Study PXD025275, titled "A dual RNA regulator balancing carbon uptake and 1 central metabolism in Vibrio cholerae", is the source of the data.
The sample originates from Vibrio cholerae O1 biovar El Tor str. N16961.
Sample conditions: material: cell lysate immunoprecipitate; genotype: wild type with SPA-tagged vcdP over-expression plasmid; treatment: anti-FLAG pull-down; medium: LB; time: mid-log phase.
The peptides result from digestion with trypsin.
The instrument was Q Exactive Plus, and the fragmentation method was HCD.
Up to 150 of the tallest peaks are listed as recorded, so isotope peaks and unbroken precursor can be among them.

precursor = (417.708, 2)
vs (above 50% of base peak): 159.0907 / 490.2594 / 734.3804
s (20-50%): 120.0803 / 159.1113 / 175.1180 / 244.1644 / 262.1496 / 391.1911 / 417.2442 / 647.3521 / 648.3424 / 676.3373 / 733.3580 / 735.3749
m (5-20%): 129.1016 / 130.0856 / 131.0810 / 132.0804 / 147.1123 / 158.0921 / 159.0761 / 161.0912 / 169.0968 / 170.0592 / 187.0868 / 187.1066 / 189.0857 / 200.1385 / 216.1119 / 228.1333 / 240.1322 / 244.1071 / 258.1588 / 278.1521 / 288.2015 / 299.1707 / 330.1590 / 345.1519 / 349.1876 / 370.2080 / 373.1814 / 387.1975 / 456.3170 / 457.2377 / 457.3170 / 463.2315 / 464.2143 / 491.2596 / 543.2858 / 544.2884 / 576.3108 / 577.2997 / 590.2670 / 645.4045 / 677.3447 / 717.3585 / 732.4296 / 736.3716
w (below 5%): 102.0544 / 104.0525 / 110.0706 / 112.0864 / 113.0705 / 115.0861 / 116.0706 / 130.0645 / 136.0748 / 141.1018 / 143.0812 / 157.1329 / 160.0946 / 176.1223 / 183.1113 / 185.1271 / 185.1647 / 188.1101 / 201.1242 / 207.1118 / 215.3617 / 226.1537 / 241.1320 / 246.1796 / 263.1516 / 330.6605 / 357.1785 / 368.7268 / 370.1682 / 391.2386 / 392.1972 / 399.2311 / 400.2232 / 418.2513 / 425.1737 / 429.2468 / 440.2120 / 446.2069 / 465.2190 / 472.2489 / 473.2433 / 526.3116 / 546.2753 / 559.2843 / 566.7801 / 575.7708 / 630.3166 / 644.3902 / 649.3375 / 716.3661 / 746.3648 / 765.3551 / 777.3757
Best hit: TGWVESR (very strong, 99%)
Modified residues: none
Formula: C36H55N11O12
Intensity explained: 42%
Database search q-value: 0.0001
Species: Vibrio cholerae
Stretches of unproven order: none
Marked peaks: y_1 at 175.1180, y_2 at 262.1496, y_3 at 391.1911, y_4 at 490.2594, y_5 at 676.3373, y_6 at 733.3580, b_2 at 159.0761, b_3 at 345.1519, y_1-NH3 at 158.0921, y_3-H2O at 373.1814, y_4-H2O at 472.2489, y_5-NH3^2+ at 330.1590, a_2 at 131.0810, internal GW-CO at 216.1119, internal GW at 244.1071, immonium E at 102.0544, immonium R-NH3 at 112.0864, immonium W at 159.0907, immonium W isotope at 160.0946, y_1 isotope at 176.1223, y_2 isotope at 263.1516, y_5-NH3^2+ isotope at 330.6605, y_3 isotope at 392.1972, y_4 isotope at 491.2596, y_5 isotope at 677.3447